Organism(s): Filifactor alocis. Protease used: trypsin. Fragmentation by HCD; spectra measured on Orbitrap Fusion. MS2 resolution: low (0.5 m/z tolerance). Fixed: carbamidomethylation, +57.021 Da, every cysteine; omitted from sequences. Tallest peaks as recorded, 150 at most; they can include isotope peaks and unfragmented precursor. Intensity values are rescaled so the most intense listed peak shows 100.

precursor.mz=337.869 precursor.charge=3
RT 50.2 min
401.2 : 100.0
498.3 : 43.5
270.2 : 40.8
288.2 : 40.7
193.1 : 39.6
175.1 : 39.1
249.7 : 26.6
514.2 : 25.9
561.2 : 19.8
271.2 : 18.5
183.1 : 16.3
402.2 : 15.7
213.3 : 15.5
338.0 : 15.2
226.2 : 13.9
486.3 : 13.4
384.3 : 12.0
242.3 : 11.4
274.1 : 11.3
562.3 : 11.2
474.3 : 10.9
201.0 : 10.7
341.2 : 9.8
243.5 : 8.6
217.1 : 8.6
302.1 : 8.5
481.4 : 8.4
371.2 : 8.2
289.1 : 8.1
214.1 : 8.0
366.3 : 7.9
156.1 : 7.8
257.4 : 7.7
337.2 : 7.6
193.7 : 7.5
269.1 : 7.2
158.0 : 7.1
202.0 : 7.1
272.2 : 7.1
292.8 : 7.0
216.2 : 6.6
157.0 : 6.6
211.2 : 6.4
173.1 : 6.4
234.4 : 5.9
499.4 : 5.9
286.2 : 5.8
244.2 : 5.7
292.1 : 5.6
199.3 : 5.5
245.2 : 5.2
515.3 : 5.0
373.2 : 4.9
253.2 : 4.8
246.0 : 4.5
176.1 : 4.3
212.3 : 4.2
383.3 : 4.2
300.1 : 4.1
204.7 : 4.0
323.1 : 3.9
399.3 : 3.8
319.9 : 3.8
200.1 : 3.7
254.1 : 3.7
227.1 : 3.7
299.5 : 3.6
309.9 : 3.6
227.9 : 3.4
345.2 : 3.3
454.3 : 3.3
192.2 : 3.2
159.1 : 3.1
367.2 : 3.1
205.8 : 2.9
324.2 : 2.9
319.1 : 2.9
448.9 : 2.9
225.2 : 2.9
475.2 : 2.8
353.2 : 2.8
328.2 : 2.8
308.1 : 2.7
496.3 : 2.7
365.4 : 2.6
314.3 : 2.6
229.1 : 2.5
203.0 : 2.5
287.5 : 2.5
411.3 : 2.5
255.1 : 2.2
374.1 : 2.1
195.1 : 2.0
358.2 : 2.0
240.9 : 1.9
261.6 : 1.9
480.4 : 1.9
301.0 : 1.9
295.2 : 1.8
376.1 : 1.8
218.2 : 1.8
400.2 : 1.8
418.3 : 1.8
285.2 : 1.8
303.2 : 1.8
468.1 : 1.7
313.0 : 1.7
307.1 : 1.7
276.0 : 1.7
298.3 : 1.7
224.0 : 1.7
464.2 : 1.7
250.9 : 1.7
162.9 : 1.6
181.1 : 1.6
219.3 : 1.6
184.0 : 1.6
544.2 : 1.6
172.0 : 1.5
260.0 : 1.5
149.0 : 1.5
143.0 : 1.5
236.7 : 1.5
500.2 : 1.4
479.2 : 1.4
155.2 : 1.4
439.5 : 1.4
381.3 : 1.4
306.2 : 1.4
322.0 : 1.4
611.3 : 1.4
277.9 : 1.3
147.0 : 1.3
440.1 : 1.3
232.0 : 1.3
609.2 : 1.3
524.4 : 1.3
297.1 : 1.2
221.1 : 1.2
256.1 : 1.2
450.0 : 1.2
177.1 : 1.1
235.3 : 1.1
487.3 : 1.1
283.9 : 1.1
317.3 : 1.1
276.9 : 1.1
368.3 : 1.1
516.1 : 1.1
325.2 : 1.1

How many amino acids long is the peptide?
Residue count: 8.

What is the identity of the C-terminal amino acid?
Arginine, R.

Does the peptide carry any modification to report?
No, none.

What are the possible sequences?
DERIPIIR [0.98]

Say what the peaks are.
401.2: b3 or y3
498.3: y4
270.2: y2-H2O
288.2: y2
175.1: y1
249.7: y4(2+)
514.2: b4
384.3: y6(2+)
201.0: b3(2+) or y3(2+)
217.1: a2
499.4: y4 M+1
515.3: b4 M+1
373.2: a3

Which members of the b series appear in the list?
b4.

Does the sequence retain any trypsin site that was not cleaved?
Yes, 1: after R3.